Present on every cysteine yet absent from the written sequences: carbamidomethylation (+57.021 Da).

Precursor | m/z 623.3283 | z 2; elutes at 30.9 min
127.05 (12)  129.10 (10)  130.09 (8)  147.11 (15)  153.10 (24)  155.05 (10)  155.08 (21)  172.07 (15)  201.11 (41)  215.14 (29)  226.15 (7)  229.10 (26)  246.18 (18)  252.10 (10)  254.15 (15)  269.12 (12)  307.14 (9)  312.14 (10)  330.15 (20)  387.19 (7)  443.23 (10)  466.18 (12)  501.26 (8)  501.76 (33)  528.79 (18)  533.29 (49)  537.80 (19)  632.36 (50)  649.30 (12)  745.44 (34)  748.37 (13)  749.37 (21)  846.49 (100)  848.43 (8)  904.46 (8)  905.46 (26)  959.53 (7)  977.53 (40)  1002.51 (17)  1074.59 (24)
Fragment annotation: 147.11 y_1 +K; 246.18 y_2 +V; 533.29 y_5 +GTE; 632.36 y_6 +V; 745.44 y_7 +L; 846.49 y_8 +T; 977.53 y_9 +M; 1074.59 y_10 +P; 537.80 y_10++; 172.07 b_2 +GN; 269.12 b_3 +P; 129.10 y_1-H2O; 130.09 y_1-NH3; 959.53 y_9-H2O; 528.79 y_10-H2O++; 155.05 b_2-NH3; 252.10 b_3-NH3; 201.11 int. PM-CO; 215.14 int. TL; 229.10 int. PM; 312.14 int. PMT-H2O; 330.15 int. PMT; 387.19 int. VGTE; 443.23 int. PMTL
Putative IDs:
1. GNPMTLVGTEVK, 99%
Mods: none
Molecular formula: C53H92N14O18S
Error: -1.1 ppm
Bonds covered: 8 of 11
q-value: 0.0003
Observed mass: 1244.642 Da
Order taken from the database: G1-N2, G8-E10

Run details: Cleavage enzyme: trypsin. Instrument = Q Exactive HF; fragmentation = HCD.